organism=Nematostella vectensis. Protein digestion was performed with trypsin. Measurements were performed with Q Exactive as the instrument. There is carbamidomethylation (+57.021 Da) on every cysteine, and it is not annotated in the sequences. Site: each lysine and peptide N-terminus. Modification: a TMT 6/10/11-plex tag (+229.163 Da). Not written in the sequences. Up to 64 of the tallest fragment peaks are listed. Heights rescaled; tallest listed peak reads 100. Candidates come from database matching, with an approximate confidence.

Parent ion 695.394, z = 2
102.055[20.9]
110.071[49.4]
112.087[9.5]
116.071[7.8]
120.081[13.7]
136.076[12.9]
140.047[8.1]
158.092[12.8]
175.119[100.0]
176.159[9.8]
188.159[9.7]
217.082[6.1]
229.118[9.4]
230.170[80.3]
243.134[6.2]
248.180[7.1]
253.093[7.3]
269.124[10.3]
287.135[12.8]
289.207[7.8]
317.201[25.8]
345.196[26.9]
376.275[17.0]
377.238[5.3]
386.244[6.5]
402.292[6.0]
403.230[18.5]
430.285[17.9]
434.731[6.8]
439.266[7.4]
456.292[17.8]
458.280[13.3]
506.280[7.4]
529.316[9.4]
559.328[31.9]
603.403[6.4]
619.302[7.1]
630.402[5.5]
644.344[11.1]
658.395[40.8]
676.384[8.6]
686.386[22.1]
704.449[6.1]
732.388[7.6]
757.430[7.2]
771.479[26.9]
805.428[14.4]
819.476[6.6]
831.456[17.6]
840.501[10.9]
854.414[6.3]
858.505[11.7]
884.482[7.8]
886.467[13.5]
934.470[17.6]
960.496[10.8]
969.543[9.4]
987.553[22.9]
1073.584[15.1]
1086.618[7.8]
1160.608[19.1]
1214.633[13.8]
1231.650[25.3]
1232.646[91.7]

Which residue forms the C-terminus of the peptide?
R = arginine.

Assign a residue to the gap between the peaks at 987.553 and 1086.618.
The spacing comes out at 99.065. That corresponds to valine (V), residue mass 99.068.

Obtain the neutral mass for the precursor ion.
In daltons, 1388.773, from (m/z − 1.00728) × 2.

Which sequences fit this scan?
SIEVLSEVER 99%

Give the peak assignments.
102.055 [imm. E] | 112.087 [imm. R-NH3] | 158.092 [y1-NH3] | 175.119 [y1] | 217.082 [int. SE] | 229.118 [int. EV] | 230.170 [tag ion] | 243.134 [int. IE] | 287.135 [y2-NH3] | 289.207 [a1] | 317.201 [b1] | 402.292 [a2] | 403.230 [y3] | 430.285 [b2] | 559.328 [b3] | 619.302 [y5] | 630.402 [a4] | 658.395 [b4] | 686.386 [precursor-H2O^2+] | 732.388 [y6] | 771.479 [b5] | 831.456 [y7] | 840.501 [b6-H2O] | 858.505 [b6] | 960.496 [y8] | 969.543 [b7-H2O] | 987.553 [b7] | 1073.584 [y9] | 1086.618 [b8]

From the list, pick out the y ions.
y1, y3, y5, y6, y7, y8 and y9.

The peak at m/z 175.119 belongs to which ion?
It is y1 at m/z 175.119: the last residue (R), charge 1+.

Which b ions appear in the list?
b1, b2, b3, b4, b5, b6, b7 and b8.